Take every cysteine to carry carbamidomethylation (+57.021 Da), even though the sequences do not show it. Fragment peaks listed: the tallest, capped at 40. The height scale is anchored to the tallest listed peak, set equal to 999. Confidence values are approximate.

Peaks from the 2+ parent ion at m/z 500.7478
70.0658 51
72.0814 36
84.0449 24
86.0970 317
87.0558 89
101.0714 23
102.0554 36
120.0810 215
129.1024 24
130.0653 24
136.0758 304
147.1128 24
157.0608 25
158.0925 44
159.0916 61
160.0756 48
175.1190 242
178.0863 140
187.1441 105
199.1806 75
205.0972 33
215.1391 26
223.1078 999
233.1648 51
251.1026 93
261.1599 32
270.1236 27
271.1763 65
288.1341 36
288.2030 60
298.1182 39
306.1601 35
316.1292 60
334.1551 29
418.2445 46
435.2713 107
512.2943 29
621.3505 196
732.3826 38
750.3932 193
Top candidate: SYEWFLR
ID confidence: 99%
Other contenders: none
Modifications: none; Mass error: -0.4 ppm; Bonds covered: 5 of 6; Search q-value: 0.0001; From protein: DNA-directed RNA polymerase subunit beta (rpoB, Q932F8); Residues: 36-42; Residues the ladder does not order: S1-Y2
Ion assignments: immonium E-H2O (84.0449), immonium L/I (86.0970), immonium E (102.0554), immonium F (120.0810), immonium Y (136.0758), y1-NH3+ (158.0925), immonium W (159.0916), y1+ (175.1190), a2+ (223.1078), internal FL-CO (233.1648), b2+ (251.1026), internal FL (261.1599), y2-NH3+ (271.1763), internal EW-CO (288.1341), y2+ (288.2030), internal EW-H2O (298.1182), internal WF-CO (306.1601), internal EW (316.1292), internal WF (334.1551), y3-NH3+ (418.2445), y3+ (435.2713), y4+ (621.3505), y5-H2O+ (732.3826), y5+ (750.3932)

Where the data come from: The biological source of the sample is Staphylococcus aureus. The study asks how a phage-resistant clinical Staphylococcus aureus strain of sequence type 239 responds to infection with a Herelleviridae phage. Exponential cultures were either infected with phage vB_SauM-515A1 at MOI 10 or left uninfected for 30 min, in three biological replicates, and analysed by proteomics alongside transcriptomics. Recorded for this sample: strain: SA191REV (sequence type 239); material: cells; medium: LB. The enzyme used for digestion was trypsin. The mass spectrometer was Q Exactive HF.